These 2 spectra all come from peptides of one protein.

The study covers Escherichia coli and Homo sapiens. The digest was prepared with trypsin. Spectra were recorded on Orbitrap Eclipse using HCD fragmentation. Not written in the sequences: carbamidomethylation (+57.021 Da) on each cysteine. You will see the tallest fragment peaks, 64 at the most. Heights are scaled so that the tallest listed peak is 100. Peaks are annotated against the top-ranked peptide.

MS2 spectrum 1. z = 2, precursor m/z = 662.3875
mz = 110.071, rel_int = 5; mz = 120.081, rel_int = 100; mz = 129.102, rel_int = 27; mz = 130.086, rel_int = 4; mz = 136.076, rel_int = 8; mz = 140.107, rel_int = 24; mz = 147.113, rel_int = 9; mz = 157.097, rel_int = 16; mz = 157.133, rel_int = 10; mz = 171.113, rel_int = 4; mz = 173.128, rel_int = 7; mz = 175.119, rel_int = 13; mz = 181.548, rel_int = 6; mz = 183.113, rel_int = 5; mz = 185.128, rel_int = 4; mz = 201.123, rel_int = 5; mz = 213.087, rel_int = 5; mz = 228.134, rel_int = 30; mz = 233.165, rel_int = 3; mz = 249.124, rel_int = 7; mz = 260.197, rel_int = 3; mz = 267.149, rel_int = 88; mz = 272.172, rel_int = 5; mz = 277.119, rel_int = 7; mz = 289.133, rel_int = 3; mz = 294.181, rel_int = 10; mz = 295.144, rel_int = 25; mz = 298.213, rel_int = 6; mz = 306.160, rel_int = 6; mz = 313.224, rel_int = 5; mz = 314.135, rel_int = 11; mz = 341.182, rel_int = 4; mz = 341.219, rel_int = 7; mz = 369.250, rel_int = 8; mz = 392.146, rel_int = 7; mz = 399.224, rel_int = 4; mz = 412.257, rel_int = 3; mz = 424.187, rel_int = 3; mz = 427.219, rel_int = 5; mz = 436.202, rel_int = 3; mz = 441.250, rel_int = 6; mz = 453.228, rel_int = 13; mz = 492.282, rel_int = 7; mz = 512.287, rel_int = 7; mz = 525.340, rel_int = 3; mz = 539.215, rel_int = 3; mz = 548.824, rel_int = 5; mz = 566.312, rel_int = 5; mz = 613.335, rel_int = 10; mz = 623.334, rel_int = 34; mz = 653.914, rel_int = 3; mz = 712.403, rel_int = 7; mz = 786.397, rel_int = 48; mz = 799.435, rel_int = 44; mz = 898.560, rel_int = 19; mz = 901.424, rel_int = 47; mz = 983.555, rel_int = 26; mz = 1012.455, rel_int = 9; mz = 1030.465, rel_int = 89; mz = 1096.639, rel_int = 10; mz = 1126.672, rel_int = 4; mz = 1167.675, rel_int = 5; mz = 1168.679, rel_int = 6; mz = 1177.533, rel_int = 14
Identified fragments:
* 147.11 = y1
* 294.18 = y2
* 441.25 = y3
* 512.29 = y4
* 613.34 = y5
* 712.40 = y6
* 799.44 = y7
* 983.56 = y8
* 492.28 = y8++
* 1096.64 = y9
* 548.82 = y9++
* 1167.68 = y10
* 157.10 = b2
* 228.13 = b3
* 341.22 = b4
* 525.34 = b5
* 130.09 = y1-NH3
* 129.10 = a2
* 313.22 = a4
* 369.25 = int ALK(prop)
* 120.08 = imm F
* 1168.68 = y10 iso1
Candidate: GVALK(prop)SVTAFFK - 90%

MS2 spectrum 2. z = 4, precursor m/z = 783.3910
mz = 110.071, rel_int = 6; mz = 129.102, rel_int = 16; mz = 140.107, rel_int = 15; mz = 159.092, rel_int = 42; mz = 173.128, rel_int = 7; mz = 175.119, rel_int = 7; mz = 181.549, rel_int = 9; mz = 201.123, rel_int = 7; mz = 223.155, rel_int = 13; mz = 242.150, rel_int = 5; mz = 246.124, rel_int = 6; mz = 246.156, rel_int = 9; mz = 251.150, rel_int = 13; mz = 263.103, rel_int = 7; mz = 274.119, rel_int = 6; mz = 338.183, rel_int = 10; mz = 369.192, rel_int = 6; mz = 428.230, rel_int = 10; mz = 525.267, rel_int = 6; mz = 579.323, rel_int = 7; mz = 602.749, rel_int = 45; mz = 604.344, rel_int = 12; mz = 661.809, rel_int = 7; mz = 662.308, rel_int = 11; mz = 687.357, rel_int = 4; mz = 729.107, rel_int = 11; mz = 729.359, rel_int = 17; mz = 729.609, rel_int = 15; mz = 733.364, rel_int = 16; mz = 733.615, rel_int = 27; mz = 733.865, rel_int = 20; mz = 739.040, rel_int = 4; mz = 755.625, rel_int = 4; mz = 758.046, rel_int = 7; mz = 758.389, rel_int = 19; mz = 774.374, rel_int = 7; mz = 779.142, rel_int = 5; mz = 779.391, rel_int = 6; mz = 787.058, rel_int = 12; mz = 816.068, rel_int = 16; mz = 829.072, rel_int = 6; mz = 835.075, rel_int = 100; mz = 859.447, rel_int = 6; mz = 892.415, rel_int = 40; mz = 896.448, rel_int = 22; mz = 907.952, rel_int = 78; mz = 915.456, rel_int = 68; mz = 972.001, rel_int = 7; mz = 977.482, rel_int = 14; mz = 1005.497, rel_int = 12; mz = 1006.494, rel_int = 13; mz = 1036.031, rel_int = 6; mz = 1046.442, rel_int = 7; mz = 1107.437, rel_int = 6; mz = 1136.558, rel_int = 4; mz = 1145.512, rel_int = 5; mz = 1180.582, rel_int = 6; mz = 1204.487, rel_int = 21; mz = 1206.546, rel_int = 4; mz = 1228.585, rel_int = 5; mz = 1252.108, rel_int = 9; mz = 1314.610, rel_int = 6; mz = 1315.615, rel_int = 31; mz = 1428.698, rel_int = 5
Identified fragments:
* 175.12 = y1
* 579.32 = y11++
* 687.36 = y13++
* 907.95 = y18++
* 972.00 = y19++
* 1036.03 = y21++
* 739.04 = y23+++
* 787.06 = y25+++
* 816.07 = y26+++
* 1252.11 = y27++
* 835.08 = y27+++
* 896.45 = y28+++
* 915.46 = y29+++
* 977.48 = y30+++
* 733.36 = y30++++
* 1006.49 = y31+++
* 201.12 = b2
* 1136.56 = b24++
* 369.19 = b3-H2O
* 173.13 = a2
* 779.14 = precursor-NH3++++
* 242.15 = int GK(prop)
* 246.12 = int SW-CO
* 274.12 = int SW
* 428.23 = int WGK(prop)
* 159.09 = imm W
* 733.62 = y30++++ iso1
* 733.87 = y30++++ iso2
* 779.39 = precursor-NH3++++ iso1
Candidate: LSWGK(prop)GSSGGSGAKPSDAASEAARPATSTLNR - 85%

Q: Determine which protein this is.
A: Eukaryotic translation initiation factor 4 gamma 1 (EIF4G1, Q04637, Homo sapiens).